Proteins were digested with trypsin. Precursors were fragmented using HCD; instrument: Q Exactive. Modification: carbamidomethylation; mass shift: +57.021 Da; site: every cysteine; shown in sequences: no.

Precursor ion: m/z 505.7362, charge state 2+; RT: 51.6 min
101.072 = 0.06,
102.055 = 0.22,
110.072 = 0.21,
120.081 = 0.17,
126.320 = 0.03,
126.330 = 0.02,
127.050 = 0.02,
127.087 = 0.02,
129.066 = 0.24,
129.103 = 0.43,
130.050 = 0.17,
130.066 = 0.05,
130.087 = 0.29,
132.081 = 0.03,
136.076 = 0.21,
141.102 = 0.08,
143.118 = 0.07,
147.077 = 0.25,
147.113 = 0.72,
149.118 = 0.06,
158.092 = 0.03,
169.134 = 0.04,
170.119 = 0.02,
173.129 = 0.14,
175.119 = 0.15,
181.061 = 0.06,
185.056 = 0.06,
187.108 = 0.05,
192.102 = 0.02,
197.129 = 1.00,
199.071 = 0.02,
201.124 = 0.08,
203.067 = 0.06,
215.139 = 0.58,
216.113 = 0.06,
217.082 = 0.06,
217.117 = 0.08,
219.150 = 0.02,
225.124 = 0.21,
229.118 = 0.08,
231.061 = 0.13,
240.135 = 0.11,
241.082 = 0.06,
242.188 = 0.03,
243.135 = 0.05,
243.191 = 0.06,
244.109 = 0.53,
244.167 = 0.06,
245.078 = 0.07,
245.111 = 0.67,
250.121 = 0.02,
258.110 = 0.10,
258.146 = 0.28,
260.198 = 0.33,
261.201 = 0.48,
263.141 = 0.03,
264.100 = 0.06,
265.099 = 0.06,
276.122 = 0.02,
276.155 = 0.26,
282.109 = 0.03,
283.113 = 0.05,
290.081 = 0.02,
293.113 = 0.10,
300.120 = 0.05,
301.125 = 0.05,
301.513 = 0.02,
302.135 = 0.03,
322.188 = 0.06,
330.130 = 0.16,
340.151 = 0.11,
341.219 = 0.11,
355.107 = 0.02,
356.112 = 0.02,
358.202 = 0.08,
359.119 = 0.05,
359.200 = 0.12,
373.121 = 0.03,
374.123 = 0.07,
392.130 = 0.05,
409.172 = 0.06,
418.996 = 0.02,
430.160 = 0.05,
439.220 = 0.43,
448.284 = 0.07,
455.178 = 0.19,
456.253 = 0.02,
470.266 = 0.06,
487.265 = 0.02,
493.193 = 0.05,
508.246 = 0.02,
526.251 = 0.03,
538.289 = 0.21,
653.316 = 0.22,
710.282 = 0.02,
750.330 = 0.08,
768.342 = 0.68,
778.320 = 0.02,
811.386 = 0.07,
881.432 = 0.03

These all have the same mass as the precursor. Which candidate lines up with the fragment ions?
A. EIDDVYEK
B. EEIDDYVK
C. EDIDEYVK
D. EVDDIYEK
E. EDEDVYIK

A; EIDDVYEK. The matched b and y ions number 8 for A, 2 for B, 5 for C, 5 for D and 5 for E.

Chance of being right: 0.99
Peak assignments: 102.055 is a(1), 129.103 is y(1)-H2O, 130.087 is y(1)-NH3, 136.076 is immonium Y, 147.113 is y(1), 215.139 is a(2), 225.124 is b(2)-H2O, 243.135 is b(2), 258.146 is y(2)-H2O, 276.155 is y(2), 330.130 is internal DDV, 340.151 is b(3)-H2O, 439.220 is y(3), 455.178 is b(4)-H2O, 493.193 is internal DDVY, 538.289 is y(4), 653.316 is y(5), 750.330 is y(6)-H2O, 768.342 is y(6), 881.432 is y(7)